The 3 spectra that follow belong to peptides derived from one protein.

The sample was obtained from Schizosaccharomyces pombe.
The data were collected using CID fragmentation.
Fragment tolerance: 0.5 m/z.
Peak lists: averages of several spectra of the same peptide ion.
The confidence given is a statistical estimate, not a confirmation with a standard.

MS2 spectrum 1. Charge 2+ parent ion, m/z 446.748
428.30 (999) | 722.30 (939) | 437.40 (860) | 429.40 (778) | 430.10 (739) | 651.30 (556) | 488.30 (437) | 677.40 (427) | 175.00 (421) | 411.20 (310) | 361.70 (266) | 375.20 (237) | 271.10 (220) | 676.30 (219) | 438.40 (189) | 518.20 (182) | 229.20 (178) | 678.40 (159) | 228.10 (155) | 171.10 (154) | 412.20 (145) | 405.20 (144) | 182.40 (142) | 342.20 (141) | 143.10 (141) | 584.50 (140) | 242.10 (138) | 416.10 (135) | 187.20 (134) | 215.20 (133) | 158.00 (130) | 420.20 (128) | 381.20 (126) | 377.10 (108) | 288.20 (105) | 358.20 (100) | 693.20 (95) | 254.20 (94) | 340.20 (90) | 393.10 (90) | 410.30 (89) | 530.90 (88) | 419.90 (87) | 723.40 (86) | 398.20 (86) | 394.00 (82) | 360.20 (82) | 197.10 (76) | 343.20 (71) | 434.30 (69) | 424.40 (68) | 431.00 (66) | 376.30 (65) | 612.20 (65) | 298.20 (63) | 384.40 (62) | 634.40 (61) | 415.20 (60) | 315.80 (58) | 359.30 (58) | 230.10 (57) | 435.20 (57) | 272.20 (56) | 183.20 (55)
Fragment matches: 375.20 (y3); 488.30 (y4); 651.30 (y5); 722.30 (y6); 361.70 (y6^2); 171.10 (b2); 242.10 (b3); 405.20 (b4); 518.20 (b5); 358.20 (y3-NH3); 634.40 (y5-NH3); 143.10 (a2); 437.40 (precursor-H2O^2); 376.30 (y3+i); 723.40 (y6+i)
Peptide call: GLAYINNK (prob. 95%)

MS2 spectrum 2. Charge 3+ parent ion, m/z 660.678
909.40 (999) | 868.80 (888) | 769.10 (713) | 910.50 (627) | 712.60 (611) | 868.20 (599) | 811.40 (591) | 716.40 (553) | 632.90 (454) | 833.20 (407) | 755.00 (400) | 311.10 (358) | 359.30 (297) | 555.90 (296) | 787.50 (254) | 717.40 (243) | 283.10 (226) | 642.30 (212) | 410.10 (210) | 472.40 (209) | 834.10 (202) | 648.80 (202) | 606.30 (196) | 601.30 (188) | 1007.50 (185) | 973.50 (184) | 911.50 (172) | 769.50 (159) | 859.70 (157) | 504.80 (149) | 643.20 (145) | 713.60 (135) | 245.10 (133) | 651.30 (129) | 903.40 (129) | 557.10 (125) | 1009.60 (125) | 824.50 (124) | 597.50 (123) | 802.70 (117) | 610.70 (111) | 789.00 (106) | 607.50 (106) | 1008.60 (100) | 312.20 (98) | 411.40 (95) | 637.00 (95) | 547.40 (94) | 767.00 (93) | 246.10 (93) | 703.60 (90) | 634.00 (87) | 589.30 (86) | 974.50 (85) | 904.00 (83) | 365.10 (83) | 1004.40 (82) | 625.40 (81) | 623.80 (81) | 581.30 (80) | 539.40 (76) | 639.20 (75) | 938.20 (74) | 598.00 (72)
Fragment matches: 359.30 (y3); 472.40 (y4); 601.30 (y5); 716.40 (y6); 787.50 (y7); 973.50 (y8); 606.30 (y10^2); 712.60 (y12^2); 769.10 (y13^2); 833.20 (y14^2); 868.80 (y15^2); 245.10 (b2); 1007.50 (b9); 632.90 (b11^2); 755.00 (b13^2); 811.40 (b14^2); 868.20 (b15^2); 903.40 (b16^2); 539.40 (b5-H2O); 639.20 (b6-NH3); 555.90 (y9^2 or y14^3); 597.50 (b10^2 or y10-H2O^2); 717.40 (y6+i); 974.50 (y8+i); 1008.60 (b9+i)
Peptide call: DEAQLVLTHWADELIAR (prob. 99%)

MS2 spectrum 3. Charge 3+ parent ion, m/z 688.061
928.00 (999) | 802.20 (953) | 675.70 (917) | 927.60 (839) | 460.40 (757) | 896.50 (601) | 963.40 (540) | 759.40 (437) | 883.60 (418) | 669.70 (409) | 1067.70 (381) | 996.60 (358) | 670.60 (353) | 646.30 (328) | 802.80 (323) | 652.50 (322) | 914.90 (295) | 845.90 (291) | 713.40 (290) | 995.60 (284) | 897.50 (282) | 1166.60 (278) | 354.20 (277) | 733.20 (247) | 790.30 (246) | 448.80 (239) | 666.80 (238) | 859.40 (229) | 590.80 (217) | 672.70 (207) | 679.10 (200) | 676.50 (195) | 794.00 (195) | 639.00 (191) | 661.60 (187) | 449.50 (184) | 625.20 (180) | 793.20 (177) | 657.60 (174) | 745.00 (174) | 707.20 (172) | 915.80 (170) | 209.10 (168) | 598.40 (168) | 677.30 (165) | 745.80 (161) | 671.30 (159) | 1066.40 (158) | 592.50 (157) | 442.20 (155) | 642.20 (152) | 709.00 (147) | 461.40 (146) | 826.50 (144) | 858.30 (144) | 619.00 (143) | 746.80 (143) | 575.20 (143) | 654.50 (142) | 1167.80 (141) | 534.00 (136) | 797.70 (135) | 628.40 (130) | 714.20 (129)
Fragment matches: 460.40 (y4); 646.30 (y6); 759.40 (y7); 896.50 (y8); 448.80 (y8^2); 995.60 (y9); 534.00 (y10^2); 590.80 (y11^2); 675.70 (y13^2); 733.20 (y14^2); 845.90 (y16^2); 928.00 (y17^2); 963.40 (y18^2); 209.10 (b2); 598.40 (b5); 713.40 (b6); 826.50 (b7); 883.60 (b8); 996.60 (b9); 1067.70 (b10); 1166.60 (b11); 652.50 (b12^2); 709.00 (b13^2); 802.20 (b15^2); 914.90 (b17^2); 628.40 (y6-H2O); 354.20 (b3-H2O); 793.20 (b15-H2O^2); 442.20 (b8^2 or y4-H2O); 575.20 (y5 or b11-H2O^2); 619.00 (y12^2 or y17^3); 461.40 (y4+i); 897.50 (y8+i)
Peptide call: HAYLLDLGLAVHLADLLSK (prob. 99%)

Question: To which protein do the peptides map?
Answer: Nucleoporin nup85 (nup85, Q9UUE5).

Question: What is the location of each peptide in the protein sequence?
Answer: GLAYINNK (45-52), HAYLLDLGLAVHLADLLSK (388-406), DEAQLVLTHWADELIAR (488-504).

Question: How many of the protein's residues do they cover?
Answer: They account for 44 of the protein's 675 residues (7%).